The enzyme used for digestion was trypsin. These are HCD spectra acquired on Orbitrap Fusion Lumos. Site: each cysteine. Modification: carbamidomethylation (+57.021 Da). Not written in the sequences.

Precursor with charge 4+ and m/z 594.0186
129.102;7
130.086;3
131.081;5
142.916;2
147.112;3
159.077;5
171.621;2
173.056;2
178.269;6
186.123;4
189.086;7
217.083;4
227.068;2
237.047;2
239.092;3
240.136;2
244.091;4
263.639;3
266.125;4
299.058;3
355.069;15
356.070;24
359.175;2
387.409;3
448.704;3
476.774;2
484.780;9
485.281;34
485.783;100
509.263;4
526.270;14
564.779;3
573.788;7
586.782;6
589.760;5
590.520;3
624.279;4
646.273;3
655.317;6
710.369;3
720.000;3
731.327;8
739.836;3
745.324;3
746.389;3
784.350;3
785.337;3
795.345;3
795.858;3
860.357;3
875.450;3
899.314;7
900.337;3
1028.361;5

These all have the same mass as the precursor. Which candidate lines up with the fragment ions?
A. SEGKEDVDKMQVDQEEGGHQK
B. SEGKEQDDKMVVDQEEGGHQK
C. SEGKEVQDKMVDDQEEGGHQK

SEGKEDVDKMQVDQEEGGHQK, listed as A. Ion types: b and y; matched: 13 for A, 10 for B and 9 for C.

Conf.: 0.99
Peak identities:
mz,ion
129.10,y1-H2O
130.09,y1-NH3
147.11,y1
189.09,a2
217.08,b2
244.09,internal EGG
263.64,y5++
266.13,b5++
359.18,internal MQV
526.27,y5
589.76,precursor-NH3++++
624.28,b11++
646.27,b6
655.32,y6
731.33,b13++
745.32,b7
784.35,y7
795.35,b14++
860.36,b8